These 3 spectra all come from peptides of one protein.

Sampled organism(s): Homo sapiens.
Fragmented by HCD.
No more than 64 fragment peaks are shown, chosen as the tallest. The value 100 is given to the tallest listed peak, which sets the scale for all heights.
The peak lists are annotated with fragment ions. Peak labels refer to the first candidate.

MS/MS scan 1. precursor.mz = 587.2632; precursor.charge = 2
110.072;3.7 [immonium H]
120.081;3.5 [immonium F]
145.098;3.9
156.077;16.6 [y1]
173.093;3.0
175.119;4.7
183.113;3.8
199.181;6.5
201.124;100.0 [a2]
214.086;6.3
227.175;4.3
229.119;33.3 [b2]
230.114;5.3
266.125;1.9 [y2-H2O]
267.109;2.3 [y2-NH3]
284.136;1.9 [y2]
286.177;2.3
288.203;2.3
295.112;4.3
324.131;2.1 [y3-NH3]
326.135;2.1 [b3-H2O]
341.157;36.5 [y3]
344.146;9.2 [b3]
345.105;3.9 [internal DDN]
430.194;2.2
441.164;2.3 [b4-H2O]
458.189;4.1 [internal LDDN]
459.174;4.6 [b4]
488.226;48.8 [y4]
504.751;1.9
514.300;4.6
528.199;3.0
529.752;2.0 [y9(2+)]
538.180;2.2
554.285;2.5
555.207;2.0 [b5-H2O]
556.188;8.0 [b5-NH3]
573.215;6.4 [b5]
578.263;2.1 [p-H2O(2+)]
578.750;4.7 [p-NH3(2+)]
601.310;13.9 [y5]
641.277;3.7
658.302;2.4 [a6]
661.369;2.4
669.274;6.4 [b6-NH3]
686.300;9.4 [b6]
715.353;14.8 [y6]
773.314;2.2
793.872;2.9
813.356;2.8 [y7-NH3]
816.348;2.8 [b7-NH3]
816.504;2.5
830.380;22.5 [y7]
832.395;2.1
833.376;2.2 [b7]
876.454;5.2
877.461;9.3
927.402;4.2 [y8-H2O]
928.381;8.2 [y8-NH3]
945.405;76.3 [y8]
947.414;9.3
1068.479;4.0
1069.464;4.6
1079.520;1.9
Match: DLDDNLFGQH, 99%

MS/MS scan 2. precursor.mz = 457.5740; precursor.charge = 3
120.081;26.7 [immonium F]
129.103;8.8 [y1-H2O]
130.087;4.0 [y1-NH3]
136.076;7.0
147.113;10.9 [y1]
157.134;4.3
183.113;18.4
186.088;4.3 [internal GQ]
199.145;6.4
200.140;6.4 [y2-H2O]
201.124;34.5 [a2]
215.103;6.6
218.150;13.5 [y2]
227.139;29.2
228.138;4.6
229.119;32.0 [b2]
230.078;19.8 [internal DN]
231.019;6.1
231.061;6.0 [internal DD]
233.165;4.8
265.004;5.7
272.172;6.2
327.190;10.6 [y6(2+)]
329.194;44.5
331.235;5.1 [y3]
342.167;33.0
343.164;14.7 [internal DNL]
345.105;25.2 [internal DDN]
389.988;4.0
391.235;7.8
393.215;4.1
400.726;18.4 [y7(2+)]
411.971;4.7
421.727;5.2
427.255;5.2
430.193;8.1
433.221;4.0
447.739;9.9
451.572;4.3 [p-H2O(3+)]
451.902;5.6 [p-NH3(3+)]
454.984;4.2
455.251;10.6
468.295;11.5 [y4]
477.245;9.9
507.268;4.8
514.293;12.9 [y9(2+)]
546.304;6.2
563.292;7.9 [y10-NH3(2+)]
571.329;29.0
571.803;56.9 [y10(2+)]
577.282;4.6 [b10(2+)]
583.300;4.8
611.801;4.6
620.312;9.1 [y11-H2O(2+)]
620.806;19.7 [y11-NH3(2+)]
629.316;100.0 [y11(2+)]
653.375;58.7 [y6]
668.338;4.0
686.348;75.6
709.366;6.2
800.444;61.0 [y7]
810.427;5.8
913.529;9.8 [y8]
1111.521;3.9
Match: LDDNLFGQHLAK, 99%

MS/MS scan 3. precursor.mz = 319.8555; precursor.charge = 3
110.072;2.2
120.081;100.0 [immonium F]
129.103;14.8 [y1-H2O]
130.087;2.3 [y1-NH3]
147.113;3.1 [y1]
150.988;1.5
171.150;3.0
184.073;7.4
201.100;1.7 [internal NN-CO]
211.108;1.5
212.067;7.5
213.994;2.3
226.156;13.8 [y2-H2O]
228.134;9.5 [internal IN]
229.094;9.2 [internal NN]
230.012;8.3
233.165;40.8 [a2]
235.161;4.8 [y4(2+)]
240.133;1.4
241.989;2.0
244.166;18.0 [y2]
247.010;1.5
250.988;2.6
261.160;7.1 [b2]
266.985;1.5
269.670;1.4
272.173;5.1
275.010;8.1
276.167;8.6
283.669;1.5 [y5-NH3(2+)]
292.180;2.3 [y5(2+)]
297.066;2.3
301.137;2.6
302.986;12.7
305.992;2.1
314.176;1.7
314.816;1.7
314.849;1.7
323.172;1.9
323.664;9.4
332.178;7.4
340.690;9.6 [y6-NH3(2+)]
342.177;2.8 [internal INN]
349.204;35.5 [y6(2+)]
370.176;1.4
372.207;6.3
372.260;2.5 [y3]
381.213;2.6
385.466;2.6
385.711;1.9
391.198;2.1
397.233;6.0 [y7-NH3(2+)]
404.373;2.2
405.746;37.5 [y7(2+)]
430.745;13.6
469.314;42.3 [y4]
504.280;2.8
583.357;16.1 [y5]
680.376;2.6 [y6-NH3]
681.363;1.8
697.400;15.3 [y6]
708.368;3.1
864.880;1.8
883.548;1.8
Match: FINNPKPK, 99%

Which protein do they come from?
Torsin-1A (TOR1A, O14656).

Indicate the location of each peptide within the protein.
DLDDNLFGQH (64-73), LDDNLFGQHLAK (65-76), FINNPKPK (86-93).

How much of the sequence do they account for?
A total of 21 of 332 residues (6%).